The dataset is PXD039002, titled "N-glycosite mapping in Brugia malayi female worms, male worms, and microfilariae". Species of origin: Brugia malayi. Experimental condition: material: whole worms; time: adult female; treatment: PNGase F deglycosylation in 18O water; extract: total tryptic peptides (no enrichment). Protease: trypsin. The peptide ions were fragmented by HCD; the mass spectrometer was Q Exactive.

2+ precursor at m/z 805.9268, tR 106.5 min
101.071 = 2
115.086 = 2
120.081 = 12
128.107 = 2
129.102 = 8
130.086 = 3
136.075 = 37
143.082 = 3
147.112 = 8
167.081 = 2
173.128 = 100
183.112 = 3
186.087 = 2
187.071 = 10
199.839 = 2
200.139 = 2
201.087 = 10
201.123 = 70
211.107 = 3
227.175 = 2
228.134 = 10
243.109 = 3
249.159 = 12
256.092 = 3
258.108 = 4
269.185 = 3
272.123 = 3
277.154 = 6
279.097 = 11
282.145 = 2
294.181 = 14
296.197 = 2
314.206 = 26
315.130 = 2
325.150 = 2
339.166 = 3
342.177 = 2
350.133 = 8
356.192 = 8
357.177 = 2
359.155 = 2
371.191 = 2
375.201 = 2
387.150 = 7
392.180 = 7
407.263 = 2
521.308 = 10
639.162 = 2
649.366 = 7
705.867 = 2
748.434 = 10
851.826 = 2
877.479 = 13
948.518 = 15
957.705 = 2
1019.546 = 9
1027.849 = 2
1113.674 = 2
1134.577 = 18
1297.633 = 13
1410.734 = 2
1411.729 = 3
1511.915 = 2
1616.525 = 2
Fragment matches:
101.07 imm(Q)
115.09 internal AA-CO
120.08 imm(F)
129.10 y1-H2O
130.09 y1-NH3
136.08 imm(Y)
143.08 internal AA
147.11 y1
173.13 a2
183.11 b2-H2O
187.07 internal DA
200.14 internal VQ-CO
201.09 internal AE
201.12 b2
227.18 internal IL
228.13 internal VQ
243.11 internal QN
258.11 internal DAA
272.12 internal AAE
277.15 y2-NH3
279.10 internal YD
294.18 y2
296.20 b3-H2O
314.21 b3
339.17 internal EVQ-H2O
342.18 internal VQN
350.13 internal YDA
356.19 internal QNL
357.18 internal EVQ
371.19 internal AAEV
375.20 internal NLF
387.15 internal DAAE
392.18 internal LYD
407.26 y3
521.31 y4
649.37 y5
705.87 y12(2+)
748.43 y6
877.48 y7
948.52 y8
1019.55 y9
1134.58 y10
1297.63 y11
1410.73 y12
Suggested sequence: SILYDAAEVQNLFK - 99%
PTMs: none
Chemical formula: C74H115N17O23
Monoisotopic mass: 1609.8352 Da
Precursor error: +2.4 ppm
Matched intensity: 90%
Bond coverage: 12 of 13
Taxon: Brugia malayi
Precursor neutral mass: 1609.839 Da
Order taken from the database: S1-I2